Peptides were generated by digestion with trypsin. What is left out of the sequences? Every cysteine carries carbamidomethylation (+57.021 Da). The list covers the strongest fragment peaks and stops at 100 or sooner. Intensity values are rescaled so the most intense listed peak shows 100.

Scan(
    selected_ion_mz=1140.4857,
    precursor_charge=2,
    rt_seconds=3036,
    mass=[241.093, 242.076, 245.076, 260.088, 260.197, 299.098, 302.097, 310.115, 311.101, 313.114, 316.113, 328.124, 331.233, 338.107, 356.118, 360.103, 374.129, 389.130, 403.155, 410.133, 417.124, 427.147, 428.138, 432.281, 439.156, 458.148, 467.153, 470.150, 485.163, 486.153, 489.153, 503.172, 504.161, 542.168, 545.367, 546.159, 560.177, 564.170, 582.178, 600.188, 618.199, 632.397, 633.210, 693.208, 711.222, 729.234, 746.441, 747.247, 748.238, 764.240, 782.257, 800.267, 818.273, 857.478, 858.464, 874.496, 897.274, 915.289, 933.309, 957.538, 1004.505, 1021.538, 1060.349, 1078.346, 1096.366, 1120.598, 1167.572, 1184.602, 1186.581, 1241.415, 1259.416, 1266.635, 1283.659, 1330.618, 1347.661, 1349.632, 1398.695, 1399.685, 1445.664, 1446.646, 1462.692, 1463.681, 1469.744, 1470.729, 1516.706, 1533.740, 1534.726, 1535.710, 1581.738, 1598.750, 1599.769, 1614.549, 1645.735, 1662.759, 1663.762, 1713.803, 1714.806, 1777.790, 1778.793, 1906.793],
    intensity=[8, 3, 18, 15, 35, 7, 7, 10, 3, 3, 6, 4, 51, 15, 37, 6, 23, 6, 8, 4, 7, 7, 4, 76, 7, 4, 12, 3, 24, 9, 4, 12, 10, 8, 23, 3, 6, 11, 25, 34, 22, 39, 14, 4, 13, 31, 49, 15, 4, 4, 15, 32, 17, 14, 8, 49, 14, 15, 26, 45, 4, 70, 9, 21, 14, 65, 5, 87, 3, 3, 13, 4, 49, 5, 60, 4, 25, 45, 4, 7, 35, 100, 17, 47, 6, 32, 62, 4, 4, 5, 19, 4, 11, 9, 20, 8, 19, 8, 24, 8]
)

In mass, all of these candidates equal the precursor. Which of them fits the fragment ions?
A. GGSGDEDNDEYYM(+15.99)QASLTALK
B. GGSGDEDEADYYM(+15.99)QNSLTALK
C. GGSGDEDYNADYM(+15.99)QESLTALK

B.

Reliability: very high
Marked peaks: 241.093: b4-H2O, 242.076: int(SGD-H2O), 245.076: int(DE), 260.088: int(SGD), 260.197: y2, 302.097: int(GDE), 316.113: int(DEA), 331.233: y3, 356.118: b5-H2O, 360.103: int(DED), 374.129: b5, 389.130: int(SGDE), 417.124: int(GDED), 432.281: y4, 485.163: b6-H2O, 503.172: b6, 545.367: y5, 600.188: b7-H2O, 618.199: b7, 632.397: y6, 729.234: b8-H2O, 746.441: y7, 747.247: b8, 800.267: b9-H2O, 818.273: b9, 857.478: y8-NH3, 874.496: y8, 915.289: b10-H2O, 933.309: b10, 957.538: y9-CH4SO, 1004.505: y9-NH3, 1021.538: y9, 1078.346: b11-H2O, 1096.366: b11, 1120.598: y10-CH4SO, 1167.572: y10-NH3, 1184.602: y10, 1241.415: b12-H2O, 1259.416: b12, 1283.659: y11-CH4SO, 1330.618: y11-NH3, 1347.661: y11, 1398.695: y12-CH4SO, 1445.664: y12-NH3, 1462.692: y12, 1516.706: y13-NH3, 1533.740: y13, 1645.735: y14-NH3, 1662.759: y14, 1713.803: y15-CH4SO, 1777.790: y15